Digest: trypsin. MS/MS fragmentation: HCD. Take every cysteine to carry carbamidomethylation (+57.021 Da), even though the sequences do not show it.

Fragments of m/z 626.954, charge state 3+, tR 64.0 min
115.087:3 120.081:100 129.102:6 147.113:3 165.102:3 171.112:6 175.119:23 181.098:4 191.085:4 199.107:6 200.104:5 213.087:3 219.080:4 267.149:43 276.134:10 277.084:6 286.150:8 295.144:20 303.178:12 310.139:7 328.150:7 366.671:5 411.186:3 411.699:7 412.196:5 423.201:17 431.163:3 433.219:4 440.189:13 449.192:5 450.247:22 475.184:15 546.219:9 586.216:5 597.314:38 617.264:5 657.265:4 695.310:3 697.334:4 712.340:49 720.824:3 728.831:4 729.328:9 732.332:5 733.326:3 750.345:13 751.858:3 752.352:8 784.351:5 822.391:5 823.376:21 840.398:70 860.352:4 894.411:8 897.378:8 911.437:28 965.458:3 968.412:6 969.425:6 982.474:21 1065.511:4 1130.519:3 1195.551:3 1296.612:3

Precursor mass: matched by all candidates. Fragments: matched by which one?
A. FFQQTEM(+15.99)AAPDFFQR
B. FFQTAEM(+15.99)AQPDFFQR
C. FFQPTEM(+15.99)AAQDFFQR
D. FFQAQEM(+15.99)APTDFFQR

Option: C; peptide: FFQPTEM(+15.99)AAQDFFQR.

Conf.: 99%
What each peak is: F immonium (120.081), y_6 (840.398), y_5 (712.340), a_2 (267.149), y_4 (597.314), y_7 (911.437), y_1 (175.119), y_3 (450.247), y_6-NH3 (823.376), y_8 (982.474), b_2 (295.144), b_3 (423.201), int(PTEM(+15.99)) (475.184), b_6 (750.345), y_2 (303.178), int(FQ) (276.134), int(PTEM(+15.99)A) (546.219), b_7 (897.378), y_2-NH3 (286.150), y_7-NH3 (894.411), int(PTE-H2O) (310.139), y_6-H2O(2+) (411.699), int(PTE) (328.150), int(PT) (199.107), int(PT-CO) (171.112), int(EM(+15.99)) (277.084), b_8 (968.412), y_13-NH3(2+) (784.351), y_6-H2O (822.391), int(PTEM(+15.99)AA) (617.264), int(AQ) (200.104), b_6-H2O (732.332), int(PT-H2O) (181.098), y_9-CH4SO (1065.511), y_3-NH3 (433.219), y_12(2+) (728.831), int(M(+15.99)A) (219.080), int(M(+15.99)A-CO) (191.085), b_6-NH3 (733.326), y_5-NH3 (695.310)